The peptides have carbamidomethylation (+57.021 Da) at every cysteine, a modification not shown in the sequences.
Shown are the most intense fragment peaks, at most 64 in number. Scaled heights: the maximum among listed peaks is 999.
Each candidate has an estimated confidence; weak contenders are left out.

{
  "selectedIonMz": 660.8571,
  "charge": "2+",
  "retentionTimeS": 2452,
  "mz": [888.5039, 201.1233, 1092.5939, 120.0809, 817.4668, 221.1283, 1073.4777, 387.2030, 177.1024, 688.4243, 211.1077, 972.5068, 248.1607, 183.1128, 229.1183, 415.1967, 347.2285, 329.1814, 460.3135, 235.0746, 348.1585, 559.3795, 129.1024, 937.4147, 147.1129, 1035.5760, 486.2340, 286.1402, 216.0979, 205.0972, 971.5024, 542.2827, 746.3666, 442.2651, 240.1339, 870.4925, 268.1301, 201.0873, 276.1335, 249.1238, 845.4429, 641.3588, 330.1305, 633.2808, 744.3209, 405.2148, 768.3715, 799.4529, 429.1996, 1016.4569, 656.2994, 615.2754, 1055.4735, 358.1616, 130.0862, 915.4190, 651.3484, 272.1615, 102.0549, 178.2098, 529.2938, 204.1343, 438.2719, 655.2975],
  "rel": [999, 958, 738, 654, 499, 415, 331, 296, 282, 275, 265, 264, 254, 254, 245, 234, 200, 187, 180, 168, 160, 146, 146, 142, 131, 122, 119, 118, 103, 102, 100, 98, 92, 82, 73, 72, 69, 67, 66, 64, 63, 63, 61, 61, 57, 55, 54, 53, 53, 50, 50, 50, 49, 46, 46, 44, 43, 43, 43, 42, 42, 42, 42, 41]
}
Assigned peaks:
y1 147.1129
y2 248.1607
y3 347.2285
y4 460.3135
y5 559.3795
y6 688.4243
y7 817.4668
y8 888.5039
y9 1035.5760
y10 1092.5939
b2 229.1183
b3 286.1402
y1-H2O 129.1024
y1-NH3 130.0862
y7-H2O 799.4529
y8-H2O 870.4925
b2-H2O 211.1077
b3-H2O 268.1301
b4-H2O 415.1967
b5-H2O 486.2340
b6-H2O 615.2754
b7-H2O 744.3209
a1 102.0549
a2 201.1233
int. GF-CO 177.1024
int. AE 201.0873
int. GF 205.0972
int. GFA 276.1335
int. AEE 330.1305
int. FAE 348.1585
int. EEV 358.1616
int. AEEV 429.1996
imm(F) 120.0809
Potential peptides:
1. EVGFAEEVLVTK - 99%
Calculated monoisotopic mass: 1319.6973 Da
Matched intensity: 69%
Cleavages seen: 10 of 11
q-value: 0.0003
Observed mass: 1319.700 Da

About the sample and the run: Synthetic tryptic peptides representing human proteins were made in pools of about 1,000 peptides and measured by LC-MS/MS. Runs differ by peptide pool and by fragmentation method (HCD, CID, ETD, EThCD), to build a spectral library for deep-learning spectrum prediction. Conditions of this sample: run type: standard; material: synthetic tryptic peptide pool. These are HCD spectra acquired on Orbitrap Fusion ETD. These are synthetic peptides, not a digest.